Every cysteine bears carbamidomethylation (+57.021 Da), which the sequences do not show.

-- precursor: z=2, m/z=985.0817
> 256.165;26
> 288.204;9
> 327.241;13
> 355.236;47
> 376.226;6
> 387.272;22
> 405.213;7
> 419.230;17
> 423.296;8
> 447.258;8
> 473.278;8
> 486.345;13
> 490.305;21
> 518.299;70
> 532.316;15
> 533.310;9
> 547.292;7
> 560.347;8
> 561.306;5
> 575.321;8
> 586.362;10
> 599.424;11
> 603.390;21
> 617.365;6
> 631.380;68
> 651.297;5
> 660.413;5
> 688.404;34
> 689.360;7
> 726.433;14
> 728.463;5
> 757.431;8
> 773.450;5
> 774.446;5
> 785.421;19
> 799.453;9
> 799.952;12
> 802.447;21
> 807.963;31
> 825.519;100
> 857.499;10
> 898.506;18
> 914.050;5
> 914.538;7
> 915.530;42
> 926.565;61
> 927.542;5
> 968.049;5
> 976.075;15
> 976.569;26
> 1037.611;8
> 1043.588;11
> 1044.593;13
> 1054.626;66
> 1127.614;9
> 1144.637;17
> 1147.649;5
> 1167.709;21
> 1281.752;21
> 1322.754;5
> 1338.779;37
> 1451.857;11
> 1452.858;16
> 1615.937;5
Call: AALVYLGNLQTPELVVLR (secure)
Monoisotopic mass: 1968.1408 Da
Backbone bonds with an ion: 15 of 17
Observed mass: 1968.149 Da
Ions assigned:
> 256.165;26 <b3>
> 288.204;9 <y2>
> 327.241;13 <a4>
> 355.236;47 <b4>
> 376.226;6 <internal LVY>
> 387.272;22 <y3>
> 405.213;7 <?>
> 419.230;17 <?>
> 423.296;8 <?>
> 447.258;8 <internal ALVY>
> 473.278;8 <?>
> 486.345;13 <y4>
> 490.305;21 <a5>
> 518.299;70 <b5>
> 532.316;15 <?>
> 533.310;9 <?>
> 547.292;7 <?>
> 560.347;8 <?>
> 561.306;5 <?>
> 575.321;8 <?>
> 586.362;10 <?>
> 599.424;11 <y5>
> 603.390;21 <a6>
> 617.365;6 <?>
> 631.380;68 <b6>
> 651.297;5 <?>
> 660.413;5 <a7>
> 688.404;34 <b7>
> 689.360;7 <?>
> 726.433;14 <y13++>
> 728.463;5 <y6>
> 757.431;8 <?>
> 773.450;5 <?>
> 774.446;5 <a8>
> 785.421;19 <b8-NH3>
> 799.453;9 <y14-NH3++>
> 799.952;12 <y14-NH3++ M+1>
> 802.447;21 <b8>
> 807.963;31 <y14++>
> 825.519;100 <y7>
> 857.499;10 <y15++>
> 898.506;18 <b9-NH3>
> 914.050;5 <y16++>
> 914.538;7 <?>
> 915.530;42 <b9>
> 926.565;61 <y8>
> 927.542;5 <?>
> 968.049;5 <?>
> 976.075;15 <precursor-H2O++>
> 976.569;26 <precursor-NH3++>
> 1037.611;8 <?>
> 1043.588;11 <b10>
> 1044.593;13 <b10 M+1>
> 1054.626;66 <y9>
> 1127.614;9 <b11-NH3>
> 1144.637;17 <b11>
> 1147.649;5 <?>
> 1167.709;21 <y10>
> 1281.752;21 <y11>
> 1322.754;5 <?>
> 1338.779;37 <y12>
> 1451.857;11 <y13>
> 1452.858;16 <y13 M+1>
> 1615.937;5 <?>

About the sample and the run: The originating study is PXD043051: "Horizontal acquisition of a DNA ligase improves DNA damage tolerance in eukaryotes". Sample origin: Adineta vaga. Recorded for this sample: material: whole animal soluble protein extract. Proteins were subjected to digestion with trypsin. Mass spectrometer used: timsTOF Pro.